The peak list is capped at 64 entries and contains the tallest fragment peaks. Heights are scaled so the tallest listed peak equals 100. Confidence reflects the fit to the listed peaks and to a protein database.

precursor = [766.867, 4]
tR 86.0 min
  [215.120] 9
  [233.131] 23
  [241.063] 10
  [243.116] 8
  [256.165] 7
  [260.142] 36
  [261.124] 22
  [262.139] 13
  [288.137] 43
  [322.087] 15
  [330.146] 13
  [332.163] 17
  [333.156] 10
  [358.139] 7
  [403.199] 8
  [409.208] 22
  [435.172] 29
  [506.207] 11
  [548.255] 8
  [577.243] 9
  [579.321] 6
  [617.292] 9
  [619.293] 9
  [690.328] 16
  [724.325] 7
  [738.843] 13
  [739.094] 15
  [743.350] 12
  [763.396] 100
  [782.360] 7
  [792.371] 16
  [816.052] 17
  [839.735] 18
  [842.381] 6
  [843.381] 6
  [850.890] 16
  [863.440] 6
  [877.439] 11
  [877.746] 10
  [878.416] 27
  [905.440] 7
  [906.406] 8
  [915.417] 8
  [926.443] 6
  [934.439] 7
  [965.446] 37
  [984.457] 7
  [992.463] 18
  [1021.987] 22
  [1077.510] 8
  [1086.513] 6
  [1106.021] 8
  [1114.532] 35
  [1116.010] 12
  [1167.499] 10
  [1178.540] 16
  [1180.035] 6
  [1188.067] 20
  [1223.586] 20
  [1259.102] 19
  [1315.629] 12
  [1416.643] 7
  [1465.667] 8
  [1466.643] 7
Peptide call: IC[Propionamide]M[Oxidation]LAAFGQITQHFTHWNDPSGIFDK
How sure: highly likely, 90%
Calculated mass: 3063.4371 Da; Matched intensity: 80%; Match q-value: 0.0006; From protein: Light harvesting complex protein (LHCP5, D8LDI3); Protein positions: 102-127; Order not fixed by the main ion series: G8-Q9, T11-Q12, T15-H16, P20-S21, G22-I23, D25-K26
Peak annotations: 262.139 -> y2, 409.208 -> y3, 579.321 -> y5, 763.396 -> y7, 878.416 -> y8, 992.463 -> y9, 1178.540 -> y10, 1416.643 -> y12, 782.360 -> y13^2+, 850.890 -> y14^2+, 965.446 -> y16^2+, 1021.987 -> y17^2+, 1114.532 -> y19^2+, 743.350 -> y19^3+, 1188.067 -> y20^2+, 792.371 -> y20^3+, 1223.586 -> y21^2+, 816.052 -> y21^3+, 1259.102 -> y22^2+, 839.735 -> y22^3+, 877.439 -> y23^3+, 926.443 -> y24^3+, 984.457 -> y25^3+, 288.137 -> b2, 435.172 -> b3, 548.255 -> b4, 619.293 -> b5, 690.328 -> b6, 842.381 -> y14-17^2+, 906.406 -> y15-17^2+, 1077.510 -> y18-17^2+, 1106.021 -> y19-17^2+, 260.142 -> a2, 233.131 -> int M[Oxidation]L-28, 256.165 -> int LAA, 261.124 -> int M[Oxidation]L, 322.087 -> int C[Propionamide]M[Oxidation], 332.163 -> int M[Oxidation]LA, 333.156 -> int FGQ, 403.199 -> int M[Oxidation]LAA, 506.207 -> int C[Propionamide]M[Oxidation]LA, 617.292 -> int PSGIFD

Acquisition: The material is from Ectocarpus siliculosus. Conditions of this sample: strain: Ec32; material: histones from isolated nuclei; extract: acid-extracted histones, SDS-PAGE gel band, protease digest. Proteins were proteolysed with trypsin. The measurements used Q Exactive HF-X as the mass spectrometer and HCD for fragmentation.